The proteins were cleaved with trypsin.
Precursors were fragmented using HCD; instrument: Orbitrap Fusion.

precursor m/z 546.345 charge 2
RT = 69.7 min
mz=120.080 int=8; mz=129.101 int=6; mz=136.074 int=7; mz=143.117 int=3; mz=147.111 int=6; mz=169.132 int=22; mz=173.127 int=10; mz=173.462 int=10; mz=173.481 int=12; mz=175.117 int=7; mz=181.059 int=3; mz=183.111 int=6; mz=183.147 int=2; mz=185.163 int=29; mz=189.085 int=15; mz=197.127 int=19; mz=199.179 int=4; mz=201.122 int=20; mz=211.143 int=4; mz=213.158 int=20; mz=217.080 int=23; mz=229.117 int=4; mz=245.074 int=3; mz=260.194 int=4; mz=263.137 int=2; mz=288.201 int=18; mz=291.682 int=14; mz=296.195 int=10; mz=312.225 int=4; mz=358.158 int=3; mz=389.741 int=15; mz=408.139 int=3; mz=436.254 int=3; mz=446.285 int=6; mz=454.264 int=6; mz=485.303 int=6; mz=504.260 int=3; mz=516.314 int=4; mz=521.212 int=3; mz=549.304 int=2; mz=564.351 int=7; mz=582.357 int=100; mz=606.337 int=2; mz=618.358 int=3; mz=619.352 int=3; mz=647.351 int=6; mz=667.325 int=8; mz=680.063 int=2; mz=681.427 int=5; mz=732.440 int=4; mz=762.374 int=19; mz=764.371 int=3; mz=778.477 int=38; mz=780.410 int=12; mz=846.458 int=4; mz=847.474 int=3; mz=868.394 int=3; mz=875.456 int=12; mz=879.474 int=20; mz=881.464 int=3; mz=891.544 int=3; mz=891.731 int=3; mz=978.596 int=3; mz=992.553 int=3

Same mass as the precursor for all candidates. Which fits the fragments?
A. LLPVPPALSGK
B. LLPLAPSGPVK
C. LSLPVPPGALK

Best fit: C
Matched b and y ions stand at 2 for A, 2 for B and 11 for C.

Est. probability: 99%
Peak annotations:
* 582.357 = y6+
* 778.477 = y8+
* 201.122 = b2+
* 389.741 = y8++
* 291.682 = y6++
* 296.195 = b3-H2O+
* 173.127 = a2+
* 147.111 = y1+
* 183.111 = b2-H2O+
* 129.101 = y1-H2O+
* 485.303 = y5+
* 446.285 = y9++
* 681.427 = y7+
* 260.194 = y2+
* 978.596 = y10+
* 436.254 = internal-PPGAL